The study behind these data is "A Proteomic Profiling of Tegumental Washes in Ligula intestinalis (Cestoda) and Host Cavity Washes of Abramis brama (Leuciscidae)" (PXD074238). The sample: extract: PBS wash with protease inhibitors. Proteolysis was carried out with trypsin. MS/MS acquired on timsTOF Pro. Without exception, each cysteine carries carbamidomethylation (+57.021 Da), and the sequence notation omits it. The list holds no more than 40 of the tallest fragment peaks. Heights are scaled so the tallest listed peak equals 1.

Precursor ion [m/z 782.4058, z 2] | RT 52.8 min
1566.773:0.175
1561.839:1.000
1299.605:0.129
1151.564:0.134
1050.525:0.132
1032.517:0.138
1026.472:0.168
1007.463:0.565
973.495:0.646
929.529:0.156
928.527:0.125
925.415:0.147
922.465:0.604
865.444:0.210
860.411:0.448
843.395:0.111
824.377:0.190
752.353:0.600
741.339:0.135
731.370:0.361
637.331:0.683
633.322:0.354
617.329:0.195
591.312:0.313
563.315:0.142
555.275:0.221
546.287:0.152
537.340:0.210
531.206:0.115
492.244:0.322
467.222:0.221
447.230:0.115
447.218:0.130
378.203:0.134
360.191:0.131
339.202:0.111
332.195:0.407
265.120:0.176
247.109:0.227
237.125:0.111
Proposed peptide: YTLNVLENLGDGQK
Confidence: confident, 99%
Mods: none
Theoretical neutral mass: 1562.7940 Da
Precursor neutral mass: 1562.797 Da
Order not shown by the fragments: Y1-T2, L9-G10, G12-K14
Fragment annotation:
237.13 → a2+
247.11 → b2-H2O+
265.12 → b2+
332.20 → y3+
360.19 → b3-H2O+
378.20 → b3+
447.22 → y4+
492.24 → b4+
591.31 → b5+
617.33 → y6+
731.37 → y7+
843.40 → y8-NH3+
860.41 → y8+
973.50 → y9+